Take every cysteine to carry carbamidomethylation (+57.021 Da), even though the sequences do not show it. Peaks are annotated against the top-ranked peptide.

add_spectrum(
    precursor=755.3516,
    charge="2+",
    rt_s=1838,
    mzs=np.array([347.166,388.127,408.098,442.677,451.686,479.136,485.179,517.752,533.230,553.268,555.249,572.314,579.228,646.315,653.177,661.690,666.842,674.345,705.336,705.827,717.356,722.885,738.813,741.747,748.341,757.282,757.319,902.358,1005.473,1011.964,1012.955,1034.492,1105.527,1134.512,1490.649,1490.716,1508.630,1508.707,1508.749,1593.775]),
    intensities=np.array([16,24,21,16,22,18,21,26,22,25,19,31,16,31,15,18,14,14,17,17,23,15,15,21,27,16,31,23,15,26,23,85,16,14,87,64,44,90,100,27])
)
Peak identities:
572.314,y5+
1005.473,y9+
1134.512,y10+ +E
What it could be:
* FLDETANM[Oxidation]TPAQR (confidence 0.90)
Modifications: oxidation on M8 | Elemental formula: C63H100N18O23S | Calculated mass: 1508.6929 Da | Precursor error: -2.8 ppm | Matched intensity: 5% | Cleavages seen: 3 of 12 | Observed mass: 1508.689 Da

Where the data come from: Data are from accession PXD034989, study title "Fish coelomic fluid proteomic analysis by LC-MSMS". Proteins were proteolysed with trypsin. The instrument in this experiment was timsTOF Pro.